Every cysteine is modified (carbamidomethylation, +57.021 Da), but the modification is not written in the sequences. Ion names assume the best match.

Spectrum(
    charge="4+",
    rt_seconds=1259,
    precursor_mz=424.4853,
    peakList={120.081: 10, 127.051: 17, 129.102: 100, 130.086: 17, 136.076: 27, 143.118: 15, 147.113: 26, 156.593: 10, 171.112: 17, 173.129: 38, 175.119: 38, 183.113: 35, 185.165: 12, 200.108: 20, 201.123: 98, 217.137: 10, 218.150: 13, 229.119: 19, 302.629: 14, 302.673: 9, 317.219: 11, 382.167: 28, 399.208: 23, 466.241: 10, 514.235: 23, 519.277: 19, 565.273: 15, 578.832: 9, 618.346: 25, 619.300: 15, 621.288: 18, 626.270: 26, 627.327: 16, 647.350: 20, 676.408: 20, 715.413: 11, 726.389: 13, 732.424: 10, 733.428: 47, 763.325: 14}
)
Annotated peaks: {"156.593": "y2 2+", "175.119": "y1", "200.108": "y3 2+", "399.208": "y3", "514.235": "y4", "627.327": "y5", "726.389": "y6"}
Peptide: GDVKVDGGKLVIDSHR
Probability: 90%
Alternative assignments: n/a
Calculated mass: 1693.9111 Da
Mass error: +0.6 ppm
Bond coverage: 6 of 15
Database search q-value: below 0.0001
Measured neutral mass: 1693.912 Da

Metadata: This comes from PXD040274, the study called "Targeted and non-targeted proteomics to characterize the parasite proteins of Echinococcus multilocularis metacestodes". Organism of origin: Echinococcus multilocularis. Experimental condition: material: metacestode vesicle tissue; method: nanoLC C18, Q Exactive, data-dependent label-free. Digest: trypsin. The peptide ions were fragmented by HCD.